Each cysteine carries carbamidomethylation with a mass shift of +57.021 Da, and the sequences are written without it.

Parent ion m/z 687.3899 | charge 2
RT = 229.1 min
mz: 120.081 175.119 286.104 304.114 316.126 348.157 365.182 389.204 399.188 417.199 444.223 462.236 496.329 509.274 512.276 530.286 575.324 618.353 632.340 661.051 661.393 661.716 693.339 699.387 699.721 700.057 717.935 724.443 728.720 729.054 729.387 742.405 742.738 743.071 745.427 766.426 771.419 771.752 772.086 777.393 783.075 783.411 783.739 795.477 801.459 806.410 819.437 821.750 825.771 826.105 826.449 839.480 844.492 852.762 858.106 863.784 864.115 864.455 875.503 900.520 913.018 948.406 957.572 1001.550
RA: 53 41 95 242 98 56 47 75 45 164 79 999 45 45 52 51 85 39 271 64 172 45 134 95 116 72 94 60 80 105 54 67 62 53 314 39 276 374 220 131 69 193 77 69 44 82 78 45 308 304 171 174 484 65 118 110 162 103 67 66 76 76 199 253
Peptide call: TSDLIVLGLPW[Dioxidation]K
Match probability: 0.90
PTMs: dioxidation on W11
Elemental formula: C64H104N14O19
Precursor mass error: +3.7 ppm
Share of listed intensity explained: 38%
Species: Homo sapiens
Residues the ladder does not order: T1-D3, W11-K12
Ion assignments: y2 (365.18) | y3 (462.24) | y4 (575.32) | y5 (632.34) | y6 (745.43) | y7 (844.49) | y8 (957.57) | b3 (304.11) | b4 (417.20) | b5 (530.29) | y2-NH3 (348.16) | y3-H2O (444.22) | b3-H2O (286.10) | b4-H2O (399.19) | b5-H2O (512.28) | a4 (389.20)

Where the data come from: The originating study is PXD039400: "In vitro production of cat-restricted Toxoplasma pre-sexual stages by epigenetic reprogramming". Species in the dataset: Homo sapiens and Toxoplasma gondii RH. Sample details: strain: RH AP2XII-1 mAID / AP2XI-2 mAID; material: infected human foreskin fibroblast cells; genotype: AP2XII-1 and AP2XI-2 conditional double knockdown (auxin-inducible degron); treatment: indole-3-acetic acid (AP2 depletion); time: 48 h; medium: DMEM with 10% fetal bovine serum. Proteolysis: trypsin. Instrument for these spectra: Q Exactive HF.